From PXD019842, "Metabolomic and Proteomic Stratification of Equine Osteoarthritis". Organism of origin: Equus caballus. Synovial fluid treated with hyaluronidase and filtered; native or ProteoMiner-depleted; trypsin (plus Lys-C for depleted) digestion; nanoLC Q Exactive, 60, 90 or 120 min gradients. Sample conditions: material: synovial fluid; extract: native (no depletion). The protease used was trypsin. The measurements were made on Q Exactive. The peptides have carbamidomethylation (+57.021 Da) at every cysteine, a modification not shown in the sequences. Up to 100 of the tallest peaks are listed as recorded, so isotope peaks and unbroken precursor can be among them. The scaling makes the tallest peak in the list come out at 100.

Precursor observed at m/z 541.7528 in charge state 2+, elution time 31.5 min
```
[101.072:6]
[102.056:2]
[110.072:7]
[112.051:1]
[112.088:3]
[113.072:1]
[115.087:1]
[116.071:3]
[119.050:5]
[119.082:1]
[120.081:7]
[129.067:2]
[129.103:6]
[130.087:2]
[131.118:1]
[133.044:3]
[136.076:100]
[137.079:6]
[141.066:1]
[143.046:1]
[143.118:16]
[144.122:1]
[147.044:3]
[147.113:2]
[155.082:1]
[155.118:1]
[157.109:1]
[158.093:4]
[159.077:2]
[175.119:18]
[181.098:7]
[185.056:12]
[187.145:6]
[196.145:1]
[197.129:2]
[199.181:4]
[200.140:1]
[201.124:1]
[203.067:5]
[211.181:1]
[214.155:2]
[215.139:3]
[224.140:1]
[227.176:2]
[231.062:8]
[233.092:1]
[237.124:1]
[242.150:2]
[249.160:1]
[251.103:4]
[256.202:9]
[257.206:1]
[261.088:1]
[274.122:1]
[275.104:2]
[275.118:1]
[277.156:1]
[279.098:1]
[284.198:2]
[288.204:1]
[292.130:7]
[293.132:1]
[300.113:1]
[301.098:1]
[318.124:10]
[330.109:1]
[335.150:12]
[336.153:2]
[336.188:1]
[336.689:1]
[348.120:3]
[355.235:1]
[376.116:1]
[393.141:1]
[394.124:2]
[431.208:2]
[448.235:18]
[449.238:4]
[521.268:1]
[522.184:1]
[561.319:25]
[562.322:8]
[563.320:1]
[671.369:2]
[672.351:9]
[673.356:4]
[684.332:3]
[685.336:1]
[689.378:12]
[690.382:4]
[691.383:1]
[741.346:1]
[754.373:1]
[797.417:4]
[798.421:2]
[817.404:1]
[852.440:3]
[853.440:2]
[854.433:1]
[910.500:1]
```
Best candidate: DDYQLLCR
Posterior probability: 99%
Error: +4.4 ppm | Intensity explained: 67% | Protein: Transferrin (TF, F6PKE1) | Position in protein: 196-203 | Species: Equus caballus | Order taken from the database: none
Peak labels: 101.072 imm. Q | 112.088 imm. R-NH3 | 133.044 imm. C(cam) | 136.076 imm. Y | 137.079 imm. Y isotope | 157.109 y1-H2O | 158.093 y1-NH3 | 175.119 y1 | 199.181 LL-CO internal | 203.067 a2 | 214.155 QL-CO internal | 227.176 LL internal | 231.062 b2 | 242.150 QL internal | 251.103 DY-CO internal | 274.122 LC internal | 279.098 DY internal | 292.130 YQ internal | 293.132 YQ internal isotope | 318.124 y2-NH3 | 335.150 y2 | 336.153 y2 isotope | 355.235 QLL internal | 376.116 b3-H2O | 394.124 b3 | 431.208 y3-NH3 | 448.235 y3 | 449.238 y3 isotope | 522.184 b4 | 561.319 y4 | 562.322 y4 isotope | 672.351 y5-NH3 | 673.356 y5-NH3 isotope | 689.378 y5 | 690.382 y5 isotope | 691.383 y5 2nd isotope | 852.440 y6 | 853.440 y6 isotope